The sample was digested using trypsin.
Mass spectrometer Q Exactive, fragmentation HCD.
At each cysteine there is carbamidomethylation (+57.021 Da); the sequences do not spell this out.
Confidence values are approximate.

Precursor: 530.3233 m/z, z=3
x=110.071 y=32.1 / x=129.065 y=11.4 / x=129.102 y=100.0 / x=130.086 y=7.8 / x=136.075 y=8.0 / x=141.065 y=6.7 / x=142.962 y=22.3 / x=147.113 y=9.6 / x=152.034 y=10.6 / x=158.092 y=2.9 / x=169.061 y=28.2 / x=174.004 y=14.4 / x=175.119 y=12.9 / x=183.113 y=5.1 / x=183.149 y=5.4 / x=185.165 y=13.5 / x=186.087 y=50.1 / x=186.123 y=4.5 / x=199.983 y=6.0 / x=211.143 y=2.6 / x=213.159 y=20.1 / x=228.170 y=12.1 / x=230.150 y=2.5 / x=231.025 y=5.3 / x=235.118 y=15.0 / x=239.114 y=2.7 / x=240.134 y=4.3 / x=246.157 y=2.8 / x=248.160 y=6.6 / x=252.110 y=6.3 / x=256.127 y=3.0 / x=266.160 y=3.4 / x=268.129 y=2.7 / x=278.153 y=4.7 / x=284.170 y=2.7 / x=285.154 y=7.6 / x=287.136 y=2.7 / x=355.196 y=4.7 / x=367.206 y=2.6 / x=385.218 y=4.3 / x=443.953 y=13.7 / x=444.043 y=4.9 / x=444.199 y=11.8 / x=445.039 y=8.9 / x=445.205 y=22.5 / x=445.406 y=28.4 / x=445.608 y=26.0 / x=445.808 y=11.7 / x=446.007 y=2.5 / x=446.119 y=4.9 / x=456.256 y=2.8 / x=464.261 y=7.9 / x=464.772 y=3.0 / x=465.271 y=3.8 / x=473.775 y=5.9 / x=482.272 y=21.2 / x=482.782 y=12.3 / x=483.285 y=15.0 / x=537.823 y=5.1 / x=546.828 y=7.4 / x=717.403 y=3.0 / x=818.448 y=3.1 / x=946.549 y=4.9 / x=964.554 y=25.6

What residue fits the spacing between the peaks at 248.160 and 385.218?
The gap equals 137.058 and corresponds to histidine (H), which has a residue mass of 137.059.

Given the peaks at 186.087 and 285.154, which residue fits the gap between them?
A gap of 99.067 fits valine (V), residue mass 99.068.

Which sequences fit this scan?
1. GQVLVKPGTVKPHTK [firm]

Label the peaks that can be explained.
[(147.113, "y1 +K"), (248.160, "y2 +T"), (385.218, "y3 +H"), (482.272, "y4 +P"), (964.554, "y9"), (482.782, "y9^2"), (546.828, "y10^2 +K"), (186.087, "b2 +GQ"), (285.154, "b3 +V"), (129.102, "y1-H2O"), (130.086, "y1-NH3"), (230.150, "y2-H2O"), (367.206, "y3-H2O"), (464.261, "y4-H2O"), (946.549, "y9-H2O"), (473.775, "y9-H2O^2"), (537.823, "y10-H2O^2"), (169.061, "b2-NH3"), (268.129, "b3-NH3"), (158.092, "a2"), (256.127, "internal-PGT"), (355.196, "internal-PGTV"), (110.071, "H immonium"), (483.285, "y9^2 13C")]

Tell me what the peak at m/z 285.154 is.
m/z: 285.154 | Ion: b3 | Description: the first 3 residues (GQV), charge 1+

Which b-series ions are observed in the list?
b2 and b3.

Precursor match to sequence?
The error is +1.3 ppm, given a calculated m/z of 530.3226.

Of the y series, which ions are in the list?
y1, y2, y3, y4, y9 and y10.